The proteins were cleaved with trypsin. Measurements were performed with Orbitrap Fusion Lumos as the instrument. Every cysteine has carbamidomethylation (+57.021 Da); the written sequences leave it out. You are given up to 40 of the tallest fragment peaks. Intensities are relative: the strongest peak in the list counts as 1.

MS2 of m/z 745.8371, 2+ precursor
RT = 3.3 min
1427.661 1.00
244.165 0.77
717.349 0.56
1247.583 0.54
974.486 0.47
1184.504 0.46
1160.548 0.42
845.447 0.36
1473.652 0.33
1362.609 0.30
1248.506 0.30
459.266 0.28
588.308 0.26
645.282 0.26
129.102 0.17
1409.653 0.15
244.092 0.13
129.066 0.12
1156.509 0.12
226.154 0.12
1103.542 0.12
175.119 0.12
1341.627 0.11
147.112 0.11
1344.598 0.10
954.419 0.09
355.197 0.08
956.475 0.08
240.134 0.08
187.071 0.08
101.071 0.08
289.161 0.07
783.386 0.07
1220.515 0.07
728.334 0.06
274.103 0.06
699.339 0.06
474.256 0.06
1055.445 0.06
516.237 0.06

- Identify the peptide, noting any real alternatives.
  * GADSGEEKEEGINR (confidence 0.99)

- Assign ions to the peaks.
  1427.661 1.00 unassigned
244.165 0.77 unassigned
717.349 0.56 y6
1247.583 0.54 y11
974.486 0.47 y8
1184.504 0.46 b12-H2O
1160.548 0.42 y10
845.447 0.36 y7
1473.652 0.33 unassigned
1362.609 0.30 y12
1248.506 0.30 unassigned
459.266 0.28 y4
588.308 0.26 y5
645.282 0.26 unassigned
129.102 0.17 unassigned
1409.653 0.15 unassigned
244.092 0.13 b3
129.066 0.12 b2
1156.509 0.12 unassigned
226.154 0.12 unassigned
1103.542 0.12 unassigned
175.119 0.12 y1
1341.627 0.11 unassigned
147.112 0.11 unassigned
1344.598 0.10 y12-H2O
954.419 0.09 unassigned
355.197 0.08 unassigned
956.475 0.08 y8-H2O
240.134 0.08 unassigned
187.071 0.08 internal AD
101.071 0.08 a2
289.161 0.07 y2
783.386 0.07 unassigned
1220.515 0.07 unassigned
728.334 0.06 unassigned
274.103 0.06 internal ADS
699.339 0.06 y6-H2O
474.256 0.06 unassigned
1055.445 0.06 unassigned
516.237 0.06 unassigned

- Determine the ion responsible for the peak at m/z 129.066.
  The ion b2 gives the peak at m/z 129.066; it corresponds to the first 2 residues (GA), charge 1+.

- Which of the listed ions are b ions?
  b2 and b3.